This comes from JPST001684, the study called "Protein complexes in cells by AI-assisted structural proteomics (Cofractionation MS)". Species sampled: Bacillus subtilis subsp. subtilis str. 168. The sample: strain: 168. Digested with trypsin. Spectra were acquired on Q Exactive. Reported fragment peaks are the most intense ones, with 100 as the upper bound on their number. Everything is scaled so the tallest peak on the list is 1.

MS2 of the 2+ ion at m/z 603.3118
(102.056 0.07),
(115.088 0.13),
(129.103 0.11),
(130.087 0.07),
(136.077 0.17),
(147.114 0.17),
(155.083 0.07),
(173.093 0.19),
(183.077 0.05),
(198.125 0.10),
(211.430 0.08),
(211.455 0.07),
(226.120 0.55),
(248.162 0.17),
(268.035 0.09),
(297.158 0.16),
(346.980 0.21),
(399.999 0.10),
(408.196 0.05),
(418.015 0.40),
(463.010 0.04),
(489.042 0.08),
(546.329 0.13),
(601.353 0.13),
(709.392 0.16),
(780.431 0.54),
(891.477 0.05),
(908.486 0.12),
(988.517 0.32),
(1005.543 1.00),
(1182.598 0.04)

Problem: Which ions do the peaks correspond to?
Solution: 147.114 [y(1) +K], 248.162 [y(2) +T], 546.329 [y(5) +GQL], 709.392 [y(6) +Y], 780.431 [y(7) +A], 908.486 [y(8) +Q], 1005.543 [y(9) +P], 129.103 [y(1)-H2O], 130.087 [y(1)-NH3], 988.517 [y(9)-NH3], 183.077 [b(2)-H2O], 102.056 [a(1)], 173.093 [a(2)], 198.125 [PQ-CO internal], 226.120 [PQ internal], 297.158 [APQ internal], 136.077 [Y immonium]

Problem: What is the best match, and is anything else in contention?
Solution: {"EAPQAYGQLTK": "99%"}

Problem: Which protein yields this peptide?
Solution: Uncharacterized amino acid permease YtnA (ytnA, O34618), residues 318 to 328.

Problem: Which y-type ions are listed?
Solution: y1, y2, y5, y6, y7, y8 and y9.

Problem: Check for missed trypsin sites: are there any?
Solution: It has none.